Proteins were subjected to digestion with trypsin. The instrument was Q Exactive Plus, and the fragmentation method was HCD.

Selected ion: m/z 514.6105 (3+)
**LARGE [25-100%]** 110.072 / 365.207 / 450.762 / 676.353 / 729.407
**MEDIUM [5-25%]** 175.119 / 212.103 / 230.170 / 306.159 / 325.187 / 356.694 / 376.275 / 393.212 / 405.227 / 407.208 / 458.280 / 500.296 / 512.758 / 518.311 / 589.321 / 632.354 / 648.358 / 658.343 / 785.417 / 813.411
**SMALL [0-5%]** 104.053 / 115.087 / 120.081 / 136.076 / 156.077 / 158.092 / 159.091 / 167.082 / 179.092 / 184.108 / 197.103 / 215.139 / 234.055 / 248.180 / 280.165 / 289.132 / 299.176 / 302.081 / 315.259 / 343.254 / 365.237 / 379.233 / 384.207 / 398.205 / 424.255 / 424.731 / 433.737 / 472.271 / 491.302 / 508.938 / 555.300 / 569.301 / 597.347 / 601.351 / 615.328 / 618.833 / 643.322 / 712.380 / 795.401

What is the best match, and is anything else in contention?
{"[TMT6plex]-IDMSHPNIVMR": "confident, 99%"}

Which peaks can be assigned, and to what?
175.12: y1, 306.16: y2, 405.23: y3, 518.31: y4, 632.35: y5, 729.41: y6, 365.21: y6++, 433.74: y7++, 343.25: b1, 458.28: b2, 589.32: b3, 676.35: b4, 813.41: b5, 407.21: b5++, 512.76: b7++, 569.30: b8++, 618.83: b9++, 158.09: y1-NH3, 289.13: y2-NH3, 615.33: y5-NH3, 712.38: y6-NH3, 356.69: y6-NH3++, 658.34: b4-H2O, 795.40: b5-H2O, 398.21: b5-H2O++, 315.26: a1, 648.36: a4, 785.42: a5, 508.94: p-NH3+++, 184.11: int. PN-CO, 212.10: int. PN, 325.19: int. PNI, 424.26: int. PNIV, 104.05: imm(M), 110.07: imm(H), 230.17: cleaved tag

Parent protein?
Glutamine--tRNA ligase (glnS, A0ABX6NML9), residues 181 to 191.